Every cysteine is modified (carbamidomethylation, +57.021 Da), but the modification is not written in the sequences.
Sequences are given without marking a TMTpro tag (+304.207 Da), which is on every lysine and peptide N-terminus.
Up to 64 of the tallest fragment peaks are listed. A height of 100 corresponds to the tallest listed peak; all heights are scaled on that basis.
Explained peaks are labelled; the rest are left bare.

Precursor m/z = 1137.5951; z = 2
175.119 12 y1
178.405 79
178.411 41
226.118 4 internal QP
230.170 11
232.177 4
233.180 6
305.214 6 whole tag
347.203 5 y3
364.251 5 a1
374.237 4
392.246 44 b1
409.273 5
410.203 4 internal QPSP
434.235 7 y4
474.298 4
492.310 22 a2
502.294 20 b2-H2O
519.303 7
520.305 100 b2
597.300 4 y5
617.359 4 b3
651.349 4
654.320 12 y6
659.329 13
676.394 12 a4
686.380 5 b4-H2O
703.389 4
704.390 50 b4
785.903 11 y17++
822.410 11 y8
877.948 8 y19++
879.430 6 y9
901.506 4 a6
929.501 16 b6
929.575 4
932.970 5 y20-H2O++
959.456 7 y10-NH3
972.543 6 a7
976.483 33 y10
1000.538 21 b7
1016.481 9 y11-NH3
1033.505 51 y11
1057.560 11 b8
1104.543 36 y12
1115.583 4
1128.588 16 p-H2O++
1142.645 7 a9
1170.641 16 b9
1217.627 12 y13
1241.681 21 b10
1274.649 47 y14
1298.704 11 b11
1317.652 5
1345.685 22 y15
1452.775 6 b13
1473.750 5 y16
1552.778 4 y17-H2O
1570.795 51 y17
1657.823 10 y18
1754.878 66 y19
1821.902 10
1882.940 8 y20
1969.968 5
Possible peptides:
* SQPSPQAGLAGPGPAGYSTAR (99%)
Mods: only the fixed ones; Formula: C92[13C]7H157N27[15N]2O32; Precursor error: +1.4 ppm; Share of listed intensity explained: 80%; Cleavages seen: 18 of 20; From protein: Synaptojanin-1 (SYNJ1, O43426); Protein positions: 1175-1195; Residues the ladder does not order: P14-A15, T19-A20

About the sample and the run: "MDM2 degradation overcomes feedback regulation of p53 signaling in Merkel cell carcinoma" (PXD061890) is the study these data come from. The sample material stems from Homo sapiens. The protease here was trypsin. MS instrument: Orbitrap Fusion Lumos | fragmentation: HCD.